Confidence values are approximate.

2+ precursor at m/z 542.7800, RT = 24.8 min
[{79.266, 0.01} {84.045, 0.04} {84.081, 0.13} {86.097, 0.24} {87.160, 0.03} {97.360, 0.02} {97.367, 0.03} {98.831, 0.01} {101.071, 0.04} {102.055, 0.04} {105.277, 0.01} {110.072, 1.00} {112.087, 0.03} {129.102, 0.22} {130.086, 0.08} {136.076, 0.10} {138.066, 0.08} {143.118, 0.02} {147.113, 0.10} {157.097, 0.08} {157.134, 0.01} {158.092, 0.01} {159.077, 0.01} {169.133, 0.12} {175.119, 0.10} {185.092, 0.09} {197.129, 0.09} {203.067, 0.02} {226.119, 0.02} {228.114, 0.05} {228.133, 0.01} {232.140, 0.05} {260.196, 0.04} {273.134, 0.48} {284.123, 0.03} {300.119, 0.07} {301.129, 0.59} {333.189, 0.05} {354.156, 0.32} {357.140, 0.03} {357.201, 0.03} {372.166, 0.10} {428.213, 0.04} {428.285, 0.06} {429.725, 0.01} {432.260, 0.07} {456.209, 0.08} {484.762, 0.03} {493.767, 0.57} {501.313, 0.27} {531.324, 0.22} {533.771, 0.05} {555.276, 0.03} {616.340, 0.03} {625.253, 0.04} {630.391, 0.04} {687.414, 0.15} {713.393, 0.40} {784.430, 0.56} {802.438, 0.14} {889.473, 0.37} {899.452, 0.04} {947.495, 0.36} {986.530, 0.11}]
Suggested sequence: HYAPDGLVGR
Reliability: almost certain, 99%
Other contenders: none in contention
Mods: none; Calculated mass: 1083.5461 Da; Mass error: -0.6 ppm; Share of listed intensity explained: 61%; From protein: Export-related chaperone CsaA (Pden_2197, A1B445); Location: 56-65; Protein's organism: Paracoccus denitrificans; Observed mass: 1083.545 Da; Order not fixed by the main ion series: G6-V8
Fragment annotation: 175.119 y1, 232.140 y2, 501.313 y5, 616.340 y6, 713.393 y7, 357.201 y7++, 784.430 y8, 947.495 y9, 301.129 b2, 372.166 b3, 158.092 y1-NH3, 354.156 b3-H2O, 273.134 a2, 533.771 precursor-H2O++, 129.102 internal-VG-CO, 157.097 internal-VG, 284.123 internal-APD, 86.097 imm(L/I), 110.072 imm(H), 112.087 imm(R-NH3), 136.076 imm(Y)
Probable second peptide in the scan: VPSDGVVVTGR (2+), giving 197.129 b2, 333.189 y3, 456.209 b5, 531.324 y5, 555.276 b6, 630.391 y6, 687.414 y7, 802.438 y8, 889.473 y9, 986.530 y10

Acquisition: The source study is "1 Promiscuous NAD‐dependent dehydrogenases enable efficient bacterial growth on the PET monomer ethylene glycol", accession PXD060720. Sample organism: Paracoccus denitrificans SD1. Sample details: material: cells. Enzyme used for proteolysis: trypsin. Instrument used: Orbitrap Exploris 480. Fragmentation used: HCD.